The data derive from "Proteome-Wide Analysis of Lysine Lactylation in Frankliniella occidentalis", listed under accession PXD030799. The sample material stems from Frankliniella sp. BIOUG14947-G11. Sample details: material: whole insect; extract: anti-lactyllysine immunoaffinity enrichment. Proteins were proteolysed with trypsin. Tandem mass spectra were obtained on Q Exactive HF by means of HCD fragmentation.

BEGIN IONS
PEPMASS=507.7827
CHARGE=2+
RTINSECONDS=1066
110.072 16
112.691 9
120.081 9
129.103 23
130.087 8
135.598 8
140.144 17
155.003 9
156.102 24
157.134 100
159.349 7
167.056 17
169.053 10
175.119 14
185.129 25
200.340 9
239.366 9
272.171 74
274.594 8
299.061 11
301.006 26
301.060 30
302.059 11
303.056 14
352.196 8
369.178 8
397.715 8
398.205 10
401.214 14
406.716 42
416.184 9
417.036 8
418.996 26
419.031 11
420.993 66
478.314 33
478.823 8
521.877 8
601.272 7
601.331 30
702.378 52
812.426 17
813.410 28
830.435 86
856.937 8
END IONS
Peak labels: a2+ 157.134, y1+ 175.119, b2+ 185.129, y2+ 272.171, y3+ 401.214, y6-H2O++ 406.716, y4+ 601.331, y5+ 702.378, y6-H2O+ 812.426, y6-NH3+ 813.410, y6+ 830.435
Putative peptide: AIQTK(+72.02)EPR (90%)
Mods: lactylation on K5
Cleavages seen: 6 of 7
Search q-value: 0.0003
From protein: Probable 26S proteasome non-ATPase regulatory subunit 3 (LOC113204036, A0A6J1S2H5)
Protein positions: 50-57
Measured neutral mass: 1013.551 Da
Order not shown by the fragments: A1-I2